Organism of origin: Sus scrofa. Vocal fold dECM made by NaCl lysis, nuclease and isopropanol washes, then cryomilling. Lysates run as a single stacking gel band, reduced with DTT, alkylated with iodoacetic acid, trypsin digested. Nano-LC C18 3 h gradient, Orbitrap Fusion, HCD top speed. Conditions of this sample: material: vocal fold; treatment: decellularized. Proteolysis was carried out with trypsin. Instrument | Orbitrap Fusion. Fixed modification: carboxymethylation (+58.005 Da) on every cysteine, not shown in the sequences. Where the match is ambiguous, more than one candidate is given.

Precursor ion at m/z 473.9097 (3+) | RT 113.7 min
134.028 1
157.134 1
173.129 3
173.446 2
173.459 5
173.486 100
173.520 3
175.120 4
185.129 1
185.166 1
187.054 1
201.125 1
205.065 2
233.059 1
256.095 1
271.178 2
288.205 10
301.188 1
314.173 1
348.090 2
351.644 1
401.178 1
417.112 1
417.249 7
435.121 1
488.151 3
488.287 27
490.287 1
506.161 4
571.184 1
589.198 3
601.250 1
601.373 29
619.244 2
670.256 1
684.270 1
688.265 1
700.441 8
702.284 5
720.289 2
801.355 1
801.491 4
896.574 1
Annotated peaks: y1 at 175.120 | y2 at 288.205 | y3 at 417.249 | y4 at 488.287 | y5 at 601.373 | y5++ at 301.188 | y6 at 700.441 | y7 at 801.491 | b2 at 233.059 | b3 at 348.090 | b4 at 435.121 | b5 at 506.161 | b6 at 619.244 | b7 at 720.289 | y2-NH3 at 271.178 | y8-H2O at 896.574 | b4-H2O at 417.112 | b5-H2O at 488.151 | b7-H2O at 702.284 | b8-H2O at 801.355 | a1 at 134.028 | a2 at 205.065 | int(AL-CO) at 157.134 | int(TV-CO) at 173.129 | int(AL) at 185.129 | int(TV) at 201.125 | int(LAE) at 314.173
Proposed peptides:
1. CADSALTVLAELR | confident
Modifications: only the fixed ones | Elemental formula: C59H102N16O22S | Calculated mass: 1418.7075 Da | Mass error: -0.2 ppm | Explained intensity: 50% | Organism: Sus scrofa | Measured neutral mass: 1418.707 Da | Order not fixed by the main ion series: C1-A2